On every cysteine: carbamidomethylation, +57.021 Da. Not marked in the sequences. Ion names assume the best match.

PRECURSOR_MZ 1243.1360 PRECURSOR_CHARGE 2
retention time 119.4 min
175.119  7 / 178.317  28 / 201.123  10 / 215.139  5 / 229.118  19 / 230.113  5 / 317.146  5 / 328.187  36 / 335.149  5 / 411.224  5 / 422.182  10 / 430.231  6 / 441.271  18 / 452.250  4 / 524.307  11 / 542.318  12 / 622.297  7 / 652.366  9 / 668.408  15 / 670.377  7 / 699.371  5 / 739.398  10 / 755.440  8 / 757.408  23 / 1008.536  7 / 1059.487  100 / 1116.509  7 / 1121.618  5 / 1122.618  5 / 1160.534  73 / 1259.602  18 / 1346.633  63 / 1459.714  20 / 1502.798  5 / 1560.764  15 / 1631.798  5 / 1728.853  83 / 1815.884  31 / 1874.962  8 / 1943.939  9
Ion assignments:
175.119	y1+
668.408	y6+
755.440	y7+
1874.962	y18+
699.371	y13-H2O++
Putative peptide: GPQTGGISGLDSFGN[+0.9840]LEVSPPVTVR
Confidence: tentative, 50%
Precursor neutral mass: 2484.257 Da

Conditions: The sample comes from Homo sapiens. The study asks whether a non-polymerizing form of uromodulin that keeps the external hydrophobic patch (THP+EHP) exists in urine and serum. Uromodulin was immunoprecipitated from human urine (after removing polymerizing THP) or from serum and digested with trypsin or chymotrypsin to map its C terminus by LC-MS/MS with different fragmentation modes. Immunoprecipitation with anti-THP+EHP antibody; urea denaturation, TCEP reduction, chloroacetamide alkylation, PNGase F deglycosylation, trypsin/LysC or chymotrypsin digestion, C18 cleanup; Orbitrap Fusion Lumos (CID or EThcD) or Exploris 480 with FAIMS. The protease used was trypsin. MS/MS fragmentation: HCD.